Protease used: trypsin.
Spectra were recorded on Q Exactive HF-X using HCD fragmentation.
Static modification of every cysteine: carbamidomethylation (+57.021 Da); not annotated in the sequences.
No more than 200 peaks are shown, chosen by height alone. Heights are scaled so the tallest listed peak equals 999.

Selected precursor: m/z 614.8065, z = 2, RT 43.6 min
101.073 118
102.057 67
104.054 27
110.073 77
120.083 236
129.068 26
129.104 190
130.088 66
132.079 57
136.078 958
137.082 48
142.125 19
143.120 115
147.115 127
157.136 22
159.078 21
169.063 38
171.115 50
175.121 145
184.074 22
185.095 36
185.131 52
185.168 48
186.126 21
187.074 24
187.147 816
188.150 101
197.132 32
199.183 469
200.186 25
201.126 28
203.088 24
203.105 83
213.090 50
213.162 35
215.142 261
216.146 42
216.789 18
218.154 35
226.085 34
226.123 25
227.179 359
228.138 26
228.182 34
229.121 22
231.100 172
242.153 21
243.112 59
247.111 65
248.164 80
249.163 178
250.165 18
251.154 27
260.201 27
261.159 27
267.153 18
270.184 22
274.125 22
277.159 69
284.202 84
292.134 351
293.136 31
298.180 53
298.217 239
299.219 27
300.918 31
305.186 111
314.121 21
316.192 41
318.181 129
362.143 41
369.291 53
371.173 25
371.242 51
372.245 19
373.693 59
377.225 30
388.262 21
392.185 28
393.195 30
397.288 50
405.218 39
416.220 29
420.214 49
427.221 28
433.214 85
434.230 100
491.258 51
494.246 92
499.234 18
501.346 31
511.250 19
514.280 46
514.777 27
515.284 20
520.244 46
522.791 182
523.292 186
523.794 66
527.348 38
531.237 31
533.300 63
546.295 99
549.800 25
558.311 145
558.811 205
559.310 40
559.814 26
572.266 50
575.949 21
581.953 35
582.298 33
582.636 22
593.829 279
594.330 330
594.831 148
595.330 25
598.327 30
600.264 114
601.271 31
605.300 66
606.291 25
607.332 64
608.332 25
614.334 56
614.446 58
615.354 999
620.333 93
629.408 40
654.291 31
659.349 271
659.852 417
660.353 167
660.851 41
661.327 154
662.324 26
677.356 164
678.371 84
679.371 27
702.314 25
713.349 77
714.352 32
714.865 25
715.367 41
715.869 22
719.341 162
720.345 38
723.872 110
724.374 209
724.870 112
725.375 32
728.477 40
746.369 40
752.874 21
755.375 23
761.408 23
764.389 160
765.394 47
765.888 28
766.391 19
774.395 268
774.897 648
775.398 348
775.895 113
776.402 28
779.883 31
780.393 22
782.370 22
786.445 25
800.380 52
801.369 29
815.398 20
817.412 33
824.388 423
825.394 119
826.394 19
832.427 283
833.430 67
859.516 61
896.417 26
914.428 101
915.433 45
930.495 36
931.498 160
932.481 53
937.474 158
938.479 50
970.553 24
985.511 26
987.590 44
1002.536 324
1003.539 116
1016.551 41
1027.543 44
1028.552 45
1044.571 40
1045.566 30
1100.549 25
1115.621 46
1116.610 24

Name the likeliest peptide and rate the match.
{"GAYLYDIDGNK": "99%"}

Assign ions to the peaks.
- 136.078: immonium Y
- 824.388: y(7)
- 292.134: b(3)
- 129.104: y(1)-H2O
- 937.474: y(8)
- 661.327: y(6)
- 318.181: y(3)
- 147.115: y(1)
- 825.394: y(7) isotope
- 101.073: a(2)
- 546.295: y(5)
- 433.214: y(4)
- 130.088: y(1)-NH3
- 938.479: y(8) isotope
- 137.082: immonium Y isotope
- 405.218: b(4)
- 293.136: b(3) isotope
- 377.225: a(4)
- 261.159: y(2)
- 129.068: b(2)
- 1100.549: y(9)
- 606.291: precursor-NH3++
- 274.125: b(3)-H2O
- 826.394: y(7) 2nd isotope

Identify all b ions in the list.
b2, b3 and b4.